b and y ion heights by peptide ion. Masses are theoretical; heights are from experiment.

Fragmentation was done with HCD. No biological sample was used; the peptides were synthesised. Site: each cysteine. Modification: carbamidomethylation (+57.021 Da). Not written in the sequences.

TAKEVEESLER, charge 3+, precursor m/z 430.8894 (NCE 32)
173.092   110 <b2>
175.119   1000 <y1>
301.187   120 <b3>
304.162   500 <y2>
417.246   550 <y3>
430.230   260 <b4>
504.278   930 <y4>
529.298   220 <b5>
633.320   600 <y5>
658.341   110 <b6>
762.363   130 <y6>
861.431   100 <y7>
990.474   190 <y8>

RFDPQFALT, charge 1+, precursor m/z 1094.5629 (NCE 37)
304.177   80 <b2>
419.204   1000 <b3>
516.257   20 <b4>
791.393   10 <y7>
862.421   20 <b7>
975.505   10 <b8>

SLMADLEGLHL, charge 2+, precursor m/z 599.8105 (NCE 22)
132.102   10 <y1>
201.123   590 <b2>
269.161   100 <y2>
332.164   270 <b3>
382.245   10 <y3>
403.201   160 <b4>
439.266   190 <y4>
499.752   730 <y9²⁺>
518.228   70 <b5>
534.263   30 <b10²⁺>
556.294   50 <y10²⁺>
568.309   200 <y5>
631.312   60 <b6>
681.393   160 <y6>
760.355   60 <b7>
796.420   430 <y7>
817.376   20 <b8>
867.457   790 <y8>
930.460   30 <b9>
998.498   1000 <y9>

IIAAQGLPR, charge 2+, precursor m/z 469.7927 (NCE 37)
175.119   50 <y1>
227.175   210 <b2>
272.172   120 <y2>
298.213   60 <b3>
385.256   20 <y3>
413.251   40 <y8²⁺>
442.277   170 <y4>
570.336   130 <y5>
641.373   230 <y6>
712.410   1000 <y7>
825.494   110 <y8>

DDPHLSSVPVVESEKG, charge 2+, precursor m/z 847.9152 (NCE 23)
204.134   30 <y2>
420.209   40 <y4>
465.173   70 <b4>
549.251   30 <y5>
578.257   100 <b5>
648.320   20 <y6>
665.289   30 <b6>
684.362   40 <y13²⁺>
732.888   1000 <y14²⁺>
752.321   10 <b7>
790.402   20 <y15²⁺>
810.399   20 <b15²⁺>
844.441   120 <y8>
851.389   50 <b8>
943.509   20 <y9>
1030.542   30 <y10>
1047.510   10 <b10>
1117.573   130 <y11>
1146.579   10 <b11>
1230.658   60 <y12>
1275.622   10 <b12>